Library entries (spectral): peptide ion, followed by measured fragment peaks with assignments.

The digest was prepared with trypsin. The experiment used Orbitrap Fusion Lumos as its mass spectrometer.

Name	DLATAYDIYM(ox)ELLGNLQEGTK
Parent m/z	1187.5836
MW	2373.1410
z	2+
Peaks
(173.092 12) = int. AT|(201.124 31) = a2|(226.118 8)|(229.119 42) = b2|(279.098 9) = int. YD|(300.156 20) = b3|(305.183 18) = y3|(311.106 7) = int. YM(ox)|
(350.136 17) = int. AYD|(383.194 39) = b4-18|(401.205 16) = b4|(416.213 11) = y4-18|(434.227 26) = y4|(440.151 8) = int. YM(ox)E|(451.184 17) = int. TAYD|(454.231 35) = b5-18|
(472.241 12) = b5|(522.221 8)|(544.278 10) = y5-18|(545.259 16) = y5-17|(553.235 10) = int. IYM(ox)E|(562.287 22) = y5|(617.298 8) = b6-18|(635.300 7) = b6|
(675.367 17) = y6|(750.330 8) = b7|(789.407 12) = y7|(829.414 11) = y8-17|(845.406 8) = b8-18|(846.433 100) = y8|(959.517 32) = y9|(1072.603 17) = y10|
(1073.590 7)|(1201.637 16) = y11|(1284.669 14)|(1348.684 14) = y12|(1447.738 21) = y13-64|(1511.741 14) = y13|(1675.829 10)|(1838.902 8)
//
ID confidence: firm